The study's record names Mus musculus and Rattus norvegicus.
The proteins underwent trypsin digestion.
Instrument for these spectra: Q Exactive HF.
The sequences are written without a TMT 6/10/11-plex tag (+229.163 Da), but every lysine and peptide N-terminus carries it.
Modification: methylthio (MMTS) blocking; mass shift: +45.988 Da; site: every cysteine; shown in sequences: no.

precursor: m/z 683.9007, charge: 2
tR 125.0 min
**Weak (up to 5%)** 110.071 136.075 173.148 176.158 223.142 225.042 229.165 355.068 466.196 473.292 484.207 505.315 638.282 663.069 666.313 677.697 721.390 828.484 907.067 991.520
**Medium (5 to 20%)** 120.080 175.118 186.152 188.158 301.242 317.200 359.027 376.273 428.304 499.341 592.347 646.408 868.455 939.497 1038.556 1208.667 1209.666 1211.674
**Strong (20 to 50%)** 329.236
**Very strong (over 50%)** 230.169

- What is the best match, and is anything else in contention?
  VVAFESEK
Chance of being right: 99%

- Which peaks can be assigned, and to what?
  imm(F) = 120.08, whole tag = 230.17, a1 = 301.24, b1 = 329.24, y1 = 376.27, b2 = 428.30, b3 = 499.34, y2 = 505.32, y3 = 592.35, b4 = 646.41, y4 = 721.39, y5 = 868.46, y6 = 939.50, b7 = 991.52, y7 = 1038.56

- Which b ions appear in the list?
  b1, b2, b3, b4 and b7.